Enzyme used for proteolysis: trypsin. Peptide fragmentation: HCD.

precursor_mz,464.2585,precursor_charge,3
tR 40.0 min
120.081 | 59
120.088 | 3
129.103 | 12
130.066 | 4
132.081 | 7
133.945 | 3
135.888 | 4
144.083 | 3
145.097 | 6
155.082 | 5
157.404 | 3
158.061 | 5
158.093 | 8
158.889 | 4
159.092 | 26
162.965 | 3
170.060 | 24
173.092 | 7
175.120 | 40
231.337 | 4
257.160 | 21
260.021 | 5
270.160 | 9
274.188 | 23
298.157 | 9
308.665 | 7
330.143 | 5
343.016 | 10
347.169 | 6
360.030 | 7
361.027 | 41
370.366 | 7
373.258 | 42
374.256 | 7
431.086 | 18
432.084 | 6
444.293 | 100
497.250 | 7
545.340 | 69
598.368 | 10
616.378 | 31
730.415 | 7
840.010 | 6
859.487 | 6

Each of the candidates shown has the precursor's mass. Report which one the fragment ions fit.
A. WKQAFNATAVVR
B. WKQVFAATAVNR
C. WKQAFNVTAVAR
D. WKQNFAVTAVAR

The peptide is WKQAFNATAVVR (A).

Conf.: secure, 99%
Annotated peaks: 120.08 (immonium F); 145.10 (int AT-CO); 155.08 (int AT-H2O); 158.09 (b2++); 159.09 (immonium W); 173.09 (int AT); 175.12 (y1); 257.16 (y2-NH3); 274.19 (y2); 298.16 (b2-NH3); 347.17 (int QAF); 373.26 (y3); 444.29 (y4); 497.25 (b4-NH3); 545.34 (y5); 598.37 (y6-H2O); 616.38 (y6); 730.42 (y7); 859.49 (y8-H2O)